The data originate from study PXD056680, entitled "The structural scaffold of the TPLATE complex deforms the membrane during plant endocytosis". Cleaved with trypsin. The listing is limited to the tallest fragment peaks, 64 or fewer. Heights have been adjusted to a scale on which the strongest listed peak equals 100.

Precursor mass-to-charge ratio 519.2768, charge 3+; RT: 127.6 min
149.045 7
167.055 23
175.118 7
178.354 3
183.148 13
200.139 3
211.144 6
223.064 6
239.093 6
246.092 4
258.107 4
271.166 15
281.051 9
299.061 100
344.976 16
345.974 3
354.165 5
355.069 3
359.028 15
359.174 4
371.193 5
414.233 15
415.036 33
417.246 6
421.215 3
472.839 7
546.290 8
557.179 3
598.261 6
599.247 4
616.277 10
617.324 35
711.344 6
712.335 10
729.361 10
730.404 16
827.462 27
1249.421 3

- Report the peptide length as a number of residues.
  The peptide has 13 residues.

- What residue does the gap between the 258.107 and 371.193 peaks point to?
  Observed 113.086, residue mass 113.084, matched to leucine or isoleucine (L/I).

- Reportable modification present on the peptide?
  No, none.

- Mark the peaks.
  y1+ +R = 175.118 | y3+ +LE = 417.246 | y4+ +E = 546.290 | y5+ +A = 617.324 | y6+ +I = 730.404 | y7+ +P = 827.462 | y7++ = 414.233 | b2+ +QE = 258.107 | b3+ +L = 371.193 | b5+ +MN = 616.277 | b6+ +L = 729.361 | b3-NH3+ = 354.165 | b5-H2O+ = 598.261 | b5-NH3+ = 599.247 | b6-H2O+ = 711.344 | b6-NH3+ = 712.335 | int(LMN) = 359.174

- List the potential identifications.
  QELMNLPIAELER
Confidence: 0.99

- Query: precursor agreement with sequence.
  m/z calculated: 519.2765. Resulting error: +0.6 ppm.

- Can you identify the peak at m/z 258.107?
  What appears at m/z 258.107 is b2+, namely the first 2 residues (QE), charge 1+.

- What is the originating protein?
  Protein RRC1 (RRC1, Q9C5J3), residues 629 to 641 (other genes whose proteins hold it: 1).